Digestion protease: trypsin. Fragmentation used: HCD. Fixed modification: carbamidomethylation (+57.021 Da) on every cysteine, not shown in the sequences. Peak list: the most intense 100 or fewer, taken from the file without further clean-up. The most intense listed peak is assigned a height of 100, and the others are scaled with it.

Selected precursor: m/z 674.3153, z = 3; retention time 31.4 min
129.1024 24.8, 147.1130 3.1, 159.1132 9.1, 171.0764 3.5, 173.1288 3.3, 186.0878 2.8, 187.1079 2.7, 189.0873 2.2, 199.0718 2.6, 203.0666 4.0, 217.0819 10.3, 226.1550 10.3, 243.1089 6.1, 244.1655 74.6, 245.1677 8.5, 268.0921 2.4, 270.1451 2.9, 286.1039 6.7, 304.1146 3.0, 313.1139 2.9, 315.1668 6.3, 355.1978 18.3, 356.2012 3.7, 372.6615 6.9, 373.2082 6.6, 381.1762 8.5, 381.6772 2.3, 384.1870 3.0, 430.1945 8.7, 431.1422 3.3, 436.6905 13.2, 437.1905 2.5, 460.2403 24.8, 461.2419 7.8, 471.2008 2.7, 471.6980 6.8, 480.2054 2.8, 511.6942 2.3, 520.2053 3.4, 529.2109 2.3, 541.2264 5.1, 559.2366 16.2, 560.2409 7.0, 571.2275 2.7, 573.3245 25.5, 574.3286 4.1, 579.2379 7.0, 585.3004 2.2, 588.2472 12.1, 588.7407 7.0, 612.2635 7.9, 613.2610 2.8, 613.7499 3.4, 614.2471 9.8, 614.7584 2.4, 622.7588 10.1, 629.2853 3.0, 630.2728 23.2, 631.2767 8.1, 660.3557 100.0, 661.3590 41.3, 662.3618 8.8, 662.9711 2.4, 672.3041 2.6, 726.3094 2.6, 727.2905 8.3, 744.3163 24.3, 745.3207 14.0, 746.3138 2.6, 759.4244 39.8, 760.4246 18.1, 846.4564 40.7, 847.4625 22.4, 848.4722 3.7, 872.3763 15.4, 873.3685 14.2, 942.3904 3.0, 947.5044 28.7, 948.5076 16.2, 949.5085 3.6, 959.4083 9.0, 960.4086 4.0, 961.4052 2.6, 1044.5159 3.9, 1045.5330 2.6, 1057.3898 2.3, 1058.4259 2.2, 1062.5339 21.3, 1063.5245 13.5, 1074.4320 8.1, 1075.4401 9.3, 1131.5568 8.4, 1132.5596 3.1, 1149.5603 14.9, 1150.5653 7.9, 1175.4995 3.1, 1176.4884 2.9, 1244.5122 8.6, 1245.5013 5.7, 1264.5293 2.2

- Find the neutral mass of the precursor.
  In daltons, 2019.924, from (m/z − 1.00728) × 3.

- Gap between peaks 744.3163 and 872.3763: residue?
  A residue mass of 128.0586, that of glutamine (Q), matches the observed gap of 128.0600.

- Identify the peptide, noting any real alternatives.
  KAN(deam)DEANQSDTSVSLSEPK
Confidence: confident, 99%

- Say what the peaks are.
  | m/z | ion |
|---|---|
| 147.1130 | y1 |
| 244.1655 | y2 |
| 373.2082 | y3 |
| 187.1079 | y3 2+ |
| 460.2403 | y4 |
| 573.3245 | y5 |
| 660.3557 | y6 |
| 759.4244 | y7 |
| 846.4564 | y8 |
| 947.5044 | y9 |
| 1062.5339 | y10 |
| 1149.5603 | y11 |
| 315.1668 | b3 |
| 430.1945 | b4 |
| 559.2366 | b5 |
| 630.2728 | b6 |
| 744.3163 | b7 |
| 372.6615 | b7 2+ |
| 872.3763 | b8 |
| 436.6905 | b8 2+ |
| 959.4083 | b9 |
| 480.2054 | b9 2+ |
| 1074.4320 | b10 |
| 588.2472 | b11 2+ |
| 129.1024 | y1-H2O |
| 226.1550 | y2-H2O |
| 355.1978 | y3-H2O |
| 1044.5159 | y10-H2O |
| 1131.5568 | y11-H2O |
| 541.2264 | b5-H2O |
| 612.2635 | b6-H2O |
| 726.3094 | b7-H2O |
| 727.2905 | b7-NH3 |
| 471.2008 | b9-H2O 2+ |
| 471.6980 | b9-NH3 2+ |
| 529.2109 | b10-NH3 2+ |
| 579.2379 | b11-H2O 2+ |
| 1244.5122 | b12-H2O |
| 622.7588 | b12-H2O 2+ |
| 171.0764 | internal-TS-H2O |
| 186.0878 | internal-AN |
| 189.0873 | internal-TS |
| 199.0718 | internal-DT-H2O |
| 203.0666 | internal-SD |
| 217.0819 | internal-DT |
| 243.1089 | internal-NQ |
| 286.1039 | internal-SDT-H2O |
| 304.1146 | internal-SDT |
| 431.1422 | internal-AN(deam)DE |
| 245.1677 | y2 13C |
| 356.2012 | y3-H2O 13C |
| 437.1905 | b8 2+ 13C |
| 461.2419 | y4 13C |
| 560.2409 | b5 13C |
| 574.3286 | y5 13C |
| 613.2610 | b6-H2O 13C |
| 631.2767 | b6 13C |
| 661.3590 | y6 13C |
| 662.3618 | y6 13C2 |
| 745.3207 | b7 13C |
| 760.4246 | y7 13C |
| 847.4625 | y8 13C |
| 848.4722 | y8 13C2 |
| 948.5076 | y9 13C |
| 949.5085 | y9 13C2 |
| 960.4086 | b9 13C |
| 961.4052 | b9 13C2 |
| 1075.4401 | b10 13C |
| 1132.5596 | y11-H2O 13C |
| 1150.5653 | y11 13C |

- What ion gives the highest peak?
  m/z 660.3557: y6, the last 6 residues (SLSEPK), charge 1+.